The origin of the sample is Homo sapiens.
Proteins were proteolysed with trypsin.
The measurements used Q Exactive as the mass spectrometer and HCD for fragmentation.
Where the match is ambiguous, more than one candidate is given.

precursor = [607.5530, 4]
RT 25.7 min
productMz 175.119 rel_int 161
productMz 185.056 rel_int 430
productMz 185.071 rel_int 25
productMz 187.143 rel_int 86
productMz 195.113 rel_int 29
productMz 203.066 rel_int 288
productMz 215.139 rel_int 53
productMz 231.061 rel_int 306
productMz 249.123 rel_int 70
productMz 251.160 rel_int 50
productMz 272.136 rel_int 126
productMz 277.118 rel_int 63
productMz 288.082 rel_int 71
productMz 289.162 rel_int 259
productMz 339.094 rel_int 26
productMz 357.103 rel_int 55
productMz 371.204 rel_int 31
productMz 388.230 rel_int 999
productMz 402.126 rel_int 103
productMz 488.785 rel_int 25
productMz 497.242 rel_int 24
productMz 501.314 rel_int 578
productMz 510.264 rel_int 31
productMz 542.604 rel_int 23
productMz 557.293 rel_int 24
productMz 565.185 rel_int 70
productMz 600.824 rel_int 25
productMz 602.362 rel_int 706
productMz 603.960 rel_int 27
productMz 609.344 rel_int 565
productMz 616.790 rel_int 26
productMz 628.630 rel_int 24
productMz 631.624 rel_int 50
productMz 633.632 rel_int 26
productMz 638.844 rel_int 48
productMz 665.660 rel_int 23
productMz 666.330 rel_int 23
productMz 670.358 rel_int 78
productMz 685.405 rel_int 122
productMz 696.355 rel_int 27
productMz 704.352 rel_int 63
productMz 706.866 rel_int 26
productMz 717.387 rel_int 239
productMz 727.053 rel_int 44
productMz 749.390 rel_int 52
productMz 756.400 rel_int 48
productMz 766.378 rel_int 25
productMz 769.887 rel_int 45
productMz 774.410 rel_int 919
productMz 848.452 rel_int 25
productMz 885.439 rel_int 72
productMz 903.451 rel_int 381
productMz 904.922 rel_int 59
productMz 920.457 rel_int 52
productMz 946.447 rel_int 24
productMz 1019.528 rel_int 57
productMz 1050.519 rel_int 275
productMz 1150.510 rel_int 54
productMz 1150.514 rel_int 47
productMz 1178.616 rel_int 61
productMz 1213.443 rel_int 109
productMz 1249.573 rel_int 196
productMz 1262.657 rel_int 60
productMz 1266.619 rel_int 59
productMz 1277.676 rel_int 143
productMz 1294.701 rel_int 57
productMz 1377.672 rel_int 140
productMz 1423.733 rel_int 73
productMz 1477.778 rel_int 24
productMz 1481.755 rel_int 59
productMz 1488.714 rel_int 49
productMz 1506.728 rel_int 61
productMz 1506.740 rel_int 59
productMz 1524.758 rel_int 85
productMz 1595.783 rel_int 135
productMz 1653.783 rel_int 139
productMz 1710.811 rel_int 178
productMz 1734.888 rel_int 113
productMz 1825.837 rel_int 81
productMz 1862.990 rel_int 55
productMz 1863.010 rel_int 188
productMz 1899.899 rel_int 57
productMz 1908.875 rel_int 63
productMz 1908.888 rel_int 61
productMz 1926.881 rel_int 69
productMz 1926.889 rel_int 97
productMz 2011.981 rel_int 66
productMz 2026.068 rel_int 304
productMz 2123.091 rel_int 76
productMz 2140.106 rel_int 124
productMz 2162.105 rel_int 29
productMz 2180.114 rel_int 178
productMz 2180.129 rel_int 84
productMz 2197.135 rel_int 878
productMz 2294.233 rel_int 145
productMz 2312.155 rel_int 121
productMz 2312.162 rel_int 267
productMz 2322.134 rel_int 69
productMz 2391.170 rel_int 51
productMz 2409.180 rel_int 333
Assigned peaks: 175.119: y(1), 289.162: y(2), 388.230: y(3), 501.314: y(4), 251.160: y(4)²⁺, 602.362: y(5), 717.387: y(6), 774.410: y(7), 903.451: y(8), 1050.519: y(9), 1178.616: y(10), 1277.676: y(11), 1863.010: y(16), 2026.068: y(17), 2140.106: y(18), 2197.135: y(19), 2312.162: y(20), 231.061: b(2), 288.082: b(3), 402.126: b(4), 565.185: b(5), 1150.514: b(10), 1249.573: b(11), 1377.672: b(12), 1653.783: b(14), 1710.811: b(15), 1825.837: b(16), 1926.881: b(17), 272.136: y(2)-NH3, 371.204: y(3)-NH3, 756.400: y(7)-H2O, 885.439: y(8)-H2O, 2123.091: y(18)-NH3, 2180.114: y(19)-NH3, 1506.728: b(13)-H2O, 1908.875: b(17)-H2O, 203.066: a(2), 187.143: TL-CO internal, 215.139: TL internal, 249.123: FE-CO internal, 277.118: FE internal
Possible identities:
- DDGNYKTRAEVKFEGDTLVNR (confident)
Precursor mass error: +0.1 ppm
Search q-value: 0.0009
Protein: Green fluorescent protein (GFP, P42212)
Position in protein: 102-122
Taxon: Aequorea victoria
Observed mass: 2426.183 Da
Order not fixed by the main ion series: K6-E10